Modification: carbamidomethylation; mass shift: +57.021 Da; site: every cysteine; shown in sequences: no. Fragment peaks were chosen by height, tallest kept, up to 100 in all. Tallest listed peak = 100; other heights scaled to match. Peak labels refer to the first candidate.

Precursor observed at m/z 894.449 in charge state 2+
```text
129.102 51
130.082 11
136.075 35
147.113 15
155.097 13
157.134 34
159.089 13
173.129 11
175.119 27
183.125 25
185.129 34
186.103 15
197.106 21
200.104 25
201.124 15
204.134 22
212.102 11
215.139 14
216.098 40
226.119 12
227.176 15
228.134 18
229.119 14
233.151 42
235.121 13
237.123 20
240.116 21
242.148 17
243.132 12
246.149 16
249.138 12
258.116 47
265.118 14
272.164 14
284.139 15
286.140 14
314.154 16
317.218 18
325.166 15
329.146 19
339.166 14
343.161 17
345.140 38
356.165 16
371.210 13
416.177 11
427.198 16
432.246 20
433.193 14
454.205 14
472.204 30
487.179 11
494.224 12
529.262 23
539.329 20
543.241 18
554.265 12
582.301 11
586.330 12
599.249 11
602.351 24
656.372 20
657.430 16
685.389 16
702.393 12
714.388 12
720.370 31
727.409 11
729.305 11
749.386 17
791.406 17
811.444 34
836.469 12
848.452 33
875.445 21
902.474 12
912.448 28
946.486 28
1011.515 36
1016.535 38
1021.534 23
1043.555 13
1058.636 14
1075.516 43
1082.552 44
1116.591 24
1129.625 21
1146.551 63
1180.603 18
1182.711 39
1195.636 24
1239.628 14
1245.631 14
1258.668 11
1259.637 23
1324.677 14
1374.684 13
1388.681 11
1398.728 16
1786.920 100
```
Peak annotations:
y1+ 147.113
y2+ 204.134
y3+ 317.218
y4+ 432.246
y6+ 602.351
y7+ 749.386
y8+ 912.448
y9+ 1075.516
y10+ 1146.551
y11+ 1259.637
y12+ 1388.681
b2+ 185.129
b5+ 529.262
y1-H2O+ 129.102
y7-CH4SO+ 685.389
y8-CH4SO+ 848.452
y9-CH4SO+ 1011.515
y10-CH4SO+ 1082.552
y11-CH4SO+ 1195.636
y12-CH4SO+ 1324.677
a2+ 157.134
int. GLD 286.140
int. SQE 345.140
immonium Y 136.075
First choice: ALSQEIAYYM(ox)GLDLGK
P(correct): 99%
PTMs: oxidation on M10; Chemical formula: C80H126N18O26S; Monoisotopic mass: 1786.8811 Da; Intensity explained: 32%; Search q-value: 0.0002; Precursor neutral mass: 1786.883 Da

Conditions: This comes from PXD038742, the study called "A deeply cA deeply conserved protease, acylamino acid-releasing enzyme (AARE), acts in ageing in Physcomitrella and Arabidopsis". Sample details: organism: Physcomitrella patens. Proteins were subjected to digestion with trypsin. Instrument | Q Exactive.